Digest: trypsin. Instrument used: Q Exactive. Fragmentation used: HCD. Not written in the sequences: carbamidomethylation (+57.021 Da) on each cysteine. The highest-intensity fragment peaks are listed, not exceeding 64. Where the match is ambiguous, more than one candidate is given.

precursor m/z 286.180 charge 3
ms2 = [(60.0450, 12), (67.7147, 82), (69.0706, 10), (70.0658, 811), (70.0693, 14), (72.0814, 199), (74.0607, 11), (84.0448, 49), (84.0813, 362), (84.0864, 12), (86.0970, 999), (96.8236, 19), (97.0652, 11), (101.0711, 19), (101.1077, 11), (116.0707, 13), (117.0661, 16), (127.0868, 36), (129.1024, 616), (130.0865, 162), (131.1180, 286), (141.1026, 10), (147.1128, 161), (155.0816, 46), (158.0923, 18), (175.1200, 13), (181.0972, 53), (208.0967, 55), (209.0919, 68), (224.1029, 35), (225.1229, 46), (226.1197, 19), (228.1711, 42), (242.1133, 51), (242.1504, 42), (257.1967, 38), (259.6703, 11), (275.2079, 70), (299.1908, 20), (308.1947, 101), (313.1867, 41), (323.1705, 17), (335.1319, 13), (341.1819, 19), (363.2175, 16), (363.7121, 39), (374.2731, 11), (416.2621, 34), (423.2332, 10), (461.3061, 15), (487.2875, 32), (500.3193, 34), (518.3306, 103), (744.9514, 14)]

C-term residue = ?
K = lysine.

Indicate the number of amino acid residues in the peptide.
8 residues long.

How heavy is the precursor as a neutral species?
Neutral mass = 3 × (m/z − 1.00728) = 855.518 Da.

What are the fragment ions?
86.0970 L/I immonium
70.0658 P immonium
129.1024 y1-H2O
84.0813 K-NH3 immonium
72.0814 V immonium
130.0865 y1-NH3
147.1128 y1
518.3306 y5
308.1947 y6 2+
275.2079 y2
242.1133 int PGS
84.0448 Q-NH3 immonium
225.1229 b2-NH3
155.0816 int PG
228.1711 int VK
242.1504 b2
363.7121 y7-NH3 2+
257.1967 y2-H2O
127.0868 int PG-CO
224.1029 int PGS-H2O
500.3193 y5-H2O
299.1908 y6-H2O 2+
341.1819 int PGSV
226.1197 int QP
101.0711 Q immonium
363.2175 y7-H2O 2+
461.3061 y4
60.0450 S immonium
374.2731 y3
259.6703 y5 2+
74.0607 y1 2+
101.1077 K immonium

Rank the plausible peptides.
LQPGSVKK - 0.99

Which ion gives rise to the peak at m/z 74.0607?
The ion y1 2+ gives the peak at m/z 74.0607; it corresponds to the last residue (K), charge 2+.

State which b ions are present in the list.
b2.

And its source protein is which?
Calponin-1 (CNN1, P51911), residues 67 to 74 (not unique: other genes encoding it, 1).